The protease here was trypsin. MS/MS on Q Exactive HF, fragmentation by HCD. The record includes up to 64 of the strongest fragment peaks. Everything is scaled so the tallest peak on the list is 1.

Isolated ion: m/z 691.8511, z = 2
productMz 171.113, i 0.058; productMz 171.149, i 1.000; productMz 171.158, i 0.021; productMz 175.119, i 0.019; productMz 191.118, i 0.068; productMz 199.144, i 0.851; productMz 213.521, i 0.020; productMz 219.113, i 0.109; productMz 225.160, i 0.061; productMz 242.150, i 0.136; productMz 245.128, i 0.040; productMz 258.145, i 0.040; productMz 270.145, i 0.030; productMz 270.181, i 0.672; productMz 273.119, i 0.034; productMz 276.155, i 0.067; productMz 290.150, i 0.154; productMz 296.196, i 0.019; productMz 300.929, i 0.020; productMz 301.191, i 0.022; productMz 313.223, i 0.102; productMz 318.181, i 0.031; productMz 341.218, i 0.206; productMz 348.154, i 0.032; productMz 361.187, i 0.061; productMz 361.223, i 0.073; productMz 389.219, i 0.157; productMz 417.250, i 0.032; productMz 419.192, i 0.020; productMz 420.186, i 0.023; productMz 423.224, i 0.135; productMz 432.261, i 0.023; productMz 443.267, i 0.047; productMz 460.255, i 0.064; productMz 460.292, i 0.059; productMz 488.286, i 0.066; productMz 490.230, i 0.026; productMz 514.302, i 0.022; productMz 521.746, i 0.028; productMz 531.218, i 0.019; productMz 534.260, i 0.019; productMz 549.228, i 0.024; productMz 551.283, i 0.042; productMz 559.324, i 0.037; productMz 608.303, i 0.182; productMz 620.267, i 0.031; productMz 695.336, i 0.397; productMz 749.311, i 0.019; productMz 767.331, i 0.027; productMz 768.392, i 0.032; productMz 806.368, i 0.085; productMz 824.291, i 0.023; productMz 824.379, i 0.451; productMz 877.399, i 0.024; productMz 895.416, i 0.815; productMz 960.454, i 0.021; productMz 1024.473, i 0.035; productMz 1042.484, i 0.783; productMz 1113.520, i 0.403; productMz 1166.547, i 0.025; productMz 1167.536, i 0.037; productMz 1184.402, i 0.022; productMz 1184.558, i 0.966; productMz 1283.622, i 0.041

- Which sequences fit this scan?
  VVAAFAESGQFEK [0.99]

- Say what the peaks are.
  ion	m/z
internal VA	171.113
a2	171.149
internal AF-CO	191.118
b2	199.144
internal AF	219.113
internal VAA	242.150
y2-H2O	258.145
b3	270.181
internal SGQ	273.119
y2	276.155
internal AAF	290.150
a4	313.223
b4	341.218
internal FAE	348.154
internal AAFA	361.187
internal VAAF	389.219
internal AFAE	419.192
internal SGQF	420.186
y3	423.224
a5	460.292
b5	488.286
y9 2+	521.746
y4-NH3	534.260
y4	551.283
b6	559.324
y5	608.303
y6	695.336
y7-H2O	806.368
y7	824.379
y8-H2O	877.399
y8	895.416
y9-H2O	1024.473
y9	1042.484
y10	1113.520
y11-H2O	1166.547
y11-NH3	1167.536
y11	1184.558
y12	1283.622

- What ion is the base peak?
  m/z 171.149 represents a2, namely the first 2 residues (VV), charge 1+, minus CO.

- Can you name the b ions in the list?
  b2, b3, b4, b5 and b6.